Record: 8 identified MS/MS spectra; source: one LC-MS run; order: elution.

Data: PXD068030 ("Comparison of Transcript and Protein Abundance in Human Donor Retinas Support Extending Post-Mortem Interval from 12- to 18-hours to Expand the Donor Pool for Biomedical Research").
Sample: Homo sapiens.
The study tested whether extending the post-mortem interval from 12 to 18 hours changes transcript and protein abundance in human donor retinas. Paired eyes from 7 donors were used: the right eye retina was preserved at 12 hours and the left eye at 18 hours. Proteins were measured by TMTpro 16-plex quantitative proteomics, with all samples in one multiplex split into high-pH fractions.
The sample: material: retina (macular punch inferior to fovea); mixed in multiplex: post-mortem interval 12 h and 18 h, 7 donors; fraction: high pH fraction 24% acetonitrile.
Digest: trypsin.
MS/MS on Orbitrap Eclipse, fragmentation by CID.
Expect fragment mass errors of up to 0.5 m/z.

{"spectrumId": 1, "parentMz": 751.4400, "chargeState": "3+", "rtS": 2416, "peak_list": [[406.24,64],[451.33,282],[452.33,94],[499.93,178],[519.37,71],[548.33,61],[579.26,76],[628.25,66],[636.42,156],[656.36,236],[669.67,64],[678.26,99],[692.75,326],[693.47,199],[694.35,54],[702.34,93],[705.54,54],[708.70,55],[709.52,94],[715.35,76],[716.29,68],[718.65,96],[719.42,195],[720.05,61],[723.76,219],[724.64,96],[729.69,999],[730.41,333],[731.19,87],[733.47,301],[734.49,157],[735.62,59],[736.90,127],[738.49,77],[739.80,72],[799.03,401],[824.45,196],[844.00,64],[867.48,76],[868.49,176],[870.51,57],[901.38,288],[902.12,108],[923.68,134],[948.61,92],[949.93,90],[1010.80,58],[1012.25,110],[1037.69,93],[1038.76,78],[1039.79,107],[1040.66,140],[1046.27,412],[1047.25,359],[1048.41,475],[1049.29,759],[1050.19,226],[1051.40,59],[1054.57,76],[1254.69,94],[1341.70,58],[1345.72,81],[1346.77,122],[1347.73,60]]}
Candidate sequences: {"[TMTpro]-TLHPDLGTDK[TMTpro]DK[TMTpro]": 0.99}
Monoisotopic mass: 2251.2994 Da
Matched intensity: 25%
Matched peaks: b1 = 406.24 | y1 = 451.33 | y1 M+1 = 452.33 | y3²⁺ = 499.93 | b2 = 519.37 | y2-H2O = 548.33 | y6²⁺ = 636.42 | b3 = 656.36 | y7²⁺ = 692.75 | y9²⁺ = 799.03 | b10²⁺ = 844.00 | y10²⁺ = 867.48 | b5 = 868.49 | b11²⁺ = 901.38 | b9 = 1254.69

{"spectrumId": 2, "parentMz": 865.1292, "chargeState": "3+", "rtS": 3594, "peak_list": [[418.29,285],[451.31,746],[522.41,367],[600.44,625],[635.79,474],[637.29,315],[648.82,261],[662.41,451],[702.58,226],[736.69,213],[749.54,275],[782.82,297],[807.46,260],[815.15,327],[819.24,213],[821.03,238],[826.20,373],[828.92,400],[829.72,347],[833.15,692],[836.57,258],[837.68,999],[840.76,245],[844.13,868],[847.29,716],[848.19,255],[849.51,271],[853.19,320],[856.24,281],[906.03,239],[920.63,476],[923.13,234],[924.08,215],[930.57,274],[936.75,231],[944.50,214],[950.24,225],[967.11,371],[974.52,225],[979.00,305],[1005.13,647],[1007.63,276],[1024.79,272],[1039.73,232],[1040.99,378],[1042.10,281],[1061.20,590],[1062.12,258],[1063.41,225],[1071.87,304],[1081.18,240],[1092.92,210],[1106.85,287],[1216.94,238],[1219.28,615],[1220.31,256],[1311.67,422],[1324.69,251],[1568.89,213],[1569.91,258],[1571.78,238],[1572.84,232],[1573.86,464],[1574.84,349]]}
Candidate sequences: {"[TMTpro]-LQGVGALGQAASDNSGPEDAK[TMTpro]": 0.99}
Monoisotopic mass: 2592.3641 Da
Matched intensity: 30%
Matched peaks: b1 = 418.29 | y1 = 451.31 | y2 = 522.41 | b10²⁺ = 600.44 | b11²⁺ = 635.79 | y3 = 637.29 | y10²⁺ = 662.41 | b4 = 702.58 | y14²⁺ = 826.20 | b15²⁺ = 837.68 | y6 = 920.63 | b18²⁺ = 979.00 | y7 = 1007.63 | y19²⁺ = 1024.79 | b20²⁺ = 1071.87 | b14-H2O = 1568.89

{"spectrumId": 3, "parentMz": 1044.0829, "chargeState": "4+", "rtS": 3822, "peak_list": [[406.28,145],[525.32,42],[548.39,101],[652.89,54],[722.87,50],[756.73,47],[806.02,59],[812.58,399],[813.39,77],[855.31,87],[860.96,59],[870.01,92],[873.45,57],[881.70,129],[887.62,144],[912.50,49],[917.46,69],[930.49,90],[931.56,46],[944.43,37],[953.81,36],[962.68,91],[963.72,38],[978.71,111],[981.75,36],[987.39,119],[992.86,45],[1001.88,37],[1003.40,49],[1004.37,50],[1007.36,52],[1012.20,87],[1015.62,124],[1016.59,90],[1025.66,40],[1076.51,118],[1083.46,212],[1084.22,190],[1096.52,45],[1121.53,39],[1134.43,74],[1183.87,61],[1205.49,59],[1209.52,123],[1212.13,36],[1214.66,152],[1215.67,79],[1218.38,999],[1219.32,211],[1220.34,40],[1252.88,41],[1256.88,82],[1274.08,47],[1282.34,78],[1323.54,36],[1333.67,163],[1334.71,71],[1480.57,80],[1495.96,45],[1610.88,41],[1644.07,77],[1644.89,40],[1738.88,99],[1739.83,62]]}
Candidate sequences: {"[TMTpro]-TPGPPSAQSSPIDAQPATPLPQK[TMTpro]DPAQPLEPK[TMTpro]": 0.99}
Monoisotopic mass: 4172.2939 Da
Matched intensity: 52%
Matched peaks: b1 = 406.28 | y2 = 548.39 | y17³⁺ = 812.58 | y18³⁺ = 855.31 | b15²⁺ = 870.01 | y5 = 887.62 | b7 = 912.50 | y12²⁺ = 978.71 | y22³⁺ = 987.39 | y6 = 1015.62 | y6 M+1 = 1016.59 | b10 = 1214.66 | b10 M+1 = 1215.67 | y17²⁺ = 1218.38 | y31³⁺ = 1256.88 | y18²⁺ = 1282.34 | y22²⁺ = 1480.57 | b24²⁺ = 1495.96 | b14 = 1610.88 | b27²⁺ = 1644.07 | b15 = 1738.88 | b15 M+1 = 1739.83

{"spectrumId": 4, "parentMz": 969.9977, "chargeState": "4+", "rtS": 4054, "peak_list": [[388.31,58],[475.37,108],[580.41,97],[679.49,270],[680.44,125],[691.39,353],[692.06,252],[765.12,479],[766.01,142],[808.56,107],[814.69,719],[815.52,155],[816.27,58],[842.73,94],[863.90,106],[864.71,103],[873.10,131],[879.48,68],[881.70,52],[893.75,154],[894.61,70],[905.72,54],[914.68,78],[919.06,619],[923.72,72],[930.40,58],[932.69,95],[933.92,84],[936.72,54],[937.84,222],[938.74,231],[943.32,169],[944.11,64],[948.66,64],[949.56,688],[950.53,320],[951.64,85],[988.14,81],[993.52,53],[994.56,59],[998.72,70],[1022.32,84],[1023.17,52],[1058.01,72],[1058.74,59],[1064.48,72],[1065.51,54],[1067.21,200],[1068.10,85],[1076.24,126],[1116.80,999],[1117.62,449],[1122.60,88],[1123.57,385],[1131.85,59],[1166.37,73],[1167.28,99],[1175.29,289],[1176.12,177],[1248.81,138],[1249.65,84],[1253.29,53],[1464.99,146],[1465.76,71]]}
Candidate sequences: {"[TMTpro]-TEDGTANAGSDYEFTEGTVVFK[TMTpro]PGDTQK[TMTpro]": 0.99}
Monoisotopic mass: 3875.9523 Da
Matched intensity: 53%
Matched peaks: y6²⁺ = 475.37 | y7²⁺ = 691.39 | y8²⁺ = 765.12 | b5 or b13²⁺ = 808.56 | y9²⁺ = 814.69 | b14-H2O²⁺ = 873.10 | b6 = 879.48 | y11²⁺ = 914.68 | y20³⁺ = 938.74 | y12²⁺ = 943.32 | y6 = 949.56 | y6 M+1 = 950.53 | b16-H2O²⁺ = 988.14 | b7 = 993.52 | b8 = 1064.48 | b8 M+1 = 1065.51 | b18-H2O²⁺ = 1067.21 | b18²⁺ = 1076.24 | b19-H2O²⁺ = 1116.80 | y15-H2O²⁺ = 1122.60 | y15²⁺ = 1131.85 | b20²⁺ = 1175.29 | b21²⁺ = 1248.81 | b22²⁺ = 1464.99

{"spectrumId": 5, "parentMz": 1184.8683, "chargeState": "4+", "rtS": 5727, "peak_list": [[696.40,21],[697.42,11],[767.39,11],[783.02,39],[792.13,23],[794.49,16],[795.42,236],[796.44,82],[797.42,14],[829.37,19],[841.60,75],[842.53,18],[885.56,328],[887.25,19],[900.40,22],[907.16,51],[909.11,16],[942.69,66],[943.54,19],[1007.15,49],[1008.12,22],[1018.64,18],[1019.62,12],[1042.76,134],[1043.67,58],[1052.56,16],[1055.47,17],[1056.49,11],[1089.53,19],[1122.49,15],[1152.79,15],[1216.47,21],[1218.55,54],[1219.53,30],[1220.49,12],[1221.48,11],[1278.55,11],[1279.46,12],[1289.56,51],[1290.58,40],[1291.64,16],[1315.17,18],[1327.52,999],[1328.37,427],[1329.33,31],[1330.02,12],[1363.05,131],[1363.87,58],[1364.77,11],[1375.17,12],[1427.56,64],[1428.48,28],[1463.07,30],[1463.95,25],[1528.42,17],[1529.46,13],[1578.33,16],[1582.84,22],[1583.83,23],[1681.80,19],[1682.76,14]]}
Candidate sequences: {"[TMTpro]-NYNVPYEPDSVVMAEAPPGVETDLIDVGFTDDVK[TMTpro]K[TMTpro]": 0.90}
Monoisotopic mass: 4735.4400 Da
Matched intensity: 56%
Matched peaks: b3 = 696.40 | b3 M+1 = 697.42 | b4 = 795.42 | b4 M+1 = 796.44 | y19³⁺ = 885.56 | b16²⁺ = 1042.76 | y19²⁺ = 1327.52 | y20²⁺ = 1363.05 | y21²⁺ = 1427.56 | y22²⁺ = 1463.07 | b11 = 1582.84 | b11 M+1 = 1583.83

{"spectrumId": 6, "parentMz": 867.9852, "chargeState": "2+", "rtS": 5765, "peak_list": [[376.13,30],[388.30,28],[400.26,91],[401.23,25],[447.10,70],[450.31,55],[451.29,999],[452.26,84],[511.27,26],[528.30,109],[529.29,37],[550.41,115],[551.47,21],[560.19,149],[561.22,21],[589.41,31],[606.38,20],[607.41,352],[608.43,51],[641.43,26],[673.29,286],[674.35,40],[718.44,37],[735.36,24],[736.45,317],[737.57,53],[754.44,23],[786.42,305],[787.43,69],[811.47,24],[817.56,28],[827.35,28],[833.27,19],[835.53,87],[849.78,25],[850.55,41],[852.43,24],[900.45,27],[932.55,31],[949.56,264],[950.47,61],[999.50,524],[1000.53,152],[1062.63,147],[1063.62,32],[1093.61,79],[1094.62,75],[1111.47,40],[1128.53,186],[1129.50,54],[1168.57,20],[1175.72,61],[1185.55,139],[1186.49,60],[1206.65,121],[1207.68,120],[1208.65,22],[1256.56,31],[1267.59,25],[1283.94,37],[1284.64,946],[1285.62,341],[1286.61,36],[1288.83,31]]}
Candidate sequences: {"[Acetyl]-M[Oxidation]DAALLLNVEGVK[TMTpro]": 0.99}
Monoisotopic mass: 1733.9558 Da
Matched intensity: 85%
Matched peaks: b3 = 376.13 | b4 = 447.10 | y1 = 451.29 | y1 M+1 = 452.26 | y2 = 550.41 | y2 M+1 = 551.47 | b5 = 560.19 | b5 M+1 = 561.22 | y3-H2O = 589.41 | y3 = 607.41 | y3 M+1 = 608.43 | b6 = 673.29 | b6 M+1 = 674.35 | y4-H2O = 718.44 | y4 = 736.45 | y4 M+1 = 737.57 | b7 = 786.42 | b7 M+1 = 787.43 | y5-H2O = 817.56 | y5 = 835.53 | b8 = 900.45 | y6-NH3 = 932.55 | y6 = 949.56 | y6 M+1 = 950.47 | b9 = 999.50 | b9 M+1 = 1000.53 | y7 = 1062.63 | y7 M+1 = 1063.62 | b10-NH3 = 1111.47 | b10 = 1128.53 | b10 M+1 = 1129.50 | b11-NH3 = 1168.57 | y8 = 1175.72 | b11 = 1185.55 | b11 M+1 = 1186.49 | b12-NH3 = 1267.59 | b12 = 1284.64 | b12 M+1 = 1285.62 | y9 = 1288.83

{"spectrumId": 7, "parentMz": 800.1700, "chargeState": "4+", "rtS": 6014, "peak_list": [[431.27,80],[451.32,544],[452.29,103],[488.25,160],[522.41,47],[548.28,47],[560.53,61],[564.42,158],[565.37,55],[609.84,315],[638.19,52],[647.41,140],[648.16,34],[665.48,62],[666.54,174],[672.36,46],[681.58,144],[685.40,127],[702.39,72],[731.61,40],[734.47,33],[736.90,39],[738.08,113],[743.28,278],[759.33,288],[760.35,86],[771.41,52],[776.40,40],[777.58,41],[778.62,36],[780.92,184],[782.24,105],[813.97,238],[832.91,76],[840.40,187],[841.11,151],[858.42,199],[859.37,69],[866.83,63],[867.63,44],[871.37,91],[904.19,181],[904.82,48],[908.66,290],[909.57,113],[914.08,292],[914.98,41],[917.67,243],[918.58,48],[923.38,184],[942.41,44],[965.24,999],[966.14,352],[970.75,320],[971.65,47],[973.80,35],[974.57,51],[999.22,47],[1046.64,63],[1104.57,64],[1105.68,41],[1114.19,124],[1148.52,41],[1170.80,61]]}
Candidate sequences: {"[TMTpro]-SALQAIGVEAHQAVM[Oxidation]IGDDIVGDVGGAQR": 0.90}
Monoisotopic mass: 3196.6471 Da
Matched intensity: 25%
Matched peaks: y4 = 431.27 | y5 = 488.25 | a3 = 548.28 | y7-NH3 = 685.40 | y7 = 702.39 | y8 = 759.33 | y8 M+1 = 760.35 | b14²⁺ or y9-H2O = 840.40 | y9 = 858.42 | y9 M+1 = 859.37 | b15²⁺ = 914.08 | b16²⁺ = 970.75 | b17²⁺ = 999.22 | b19²⁺ = 1114.19 | b20²⁺ = 1170.80

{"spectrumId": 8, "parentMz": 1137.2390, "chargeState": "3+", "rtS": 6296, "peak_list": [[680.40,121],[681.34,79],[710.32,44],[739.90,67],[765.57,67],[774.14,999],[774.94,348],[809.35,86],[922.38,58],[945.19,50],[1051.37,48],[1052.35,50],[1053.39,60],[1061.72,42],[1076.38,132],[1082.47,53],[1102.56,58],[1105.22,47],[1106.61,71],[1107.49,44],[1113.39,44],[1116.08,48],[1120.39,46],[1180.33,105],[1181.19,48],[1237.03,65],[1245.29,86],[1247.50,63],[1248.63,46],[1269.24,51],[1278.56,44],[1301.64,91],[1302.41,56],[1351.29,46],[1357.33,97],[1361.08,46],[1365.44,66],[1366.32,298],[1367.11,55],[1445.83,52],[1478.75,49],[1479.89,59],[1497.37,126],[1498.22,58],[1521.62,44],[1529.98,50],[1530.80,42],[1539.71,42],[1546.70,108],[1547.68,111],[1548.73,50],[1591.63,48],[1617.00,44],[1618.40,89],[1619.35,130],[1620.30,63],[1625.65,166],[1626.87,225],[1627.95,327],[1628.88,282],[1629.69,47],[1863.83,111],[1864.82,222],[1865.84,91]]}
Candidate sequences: {"[TMTpro]-IFDEENILNELNDPLREEIVNFNC[Carbamidomethyl]R": 0.99}
Monoisotopic mass: 3408.6945 Da
Matched intensity: 33%
Matched peaks: b3 = 680.40 | y5 = 710.32 | y12²⁺ = 774.14 | b4 or y6 = 809.35 | y7 = 922.38 | y8 = 1051.37 | b6 = 1052.35 | b16-H2O²⁺ = 1106.61 | b17²⁺ or y9 = 1180.33 | b8 = 1278.56 | b19²⁺ or y21²⁺ = 1301.64 | b10 = 1521.62 | y12 = 1546.70 | y12 M+1 = 1547.68 | b24²⁺ = 1618.40 | b13 = 1863.83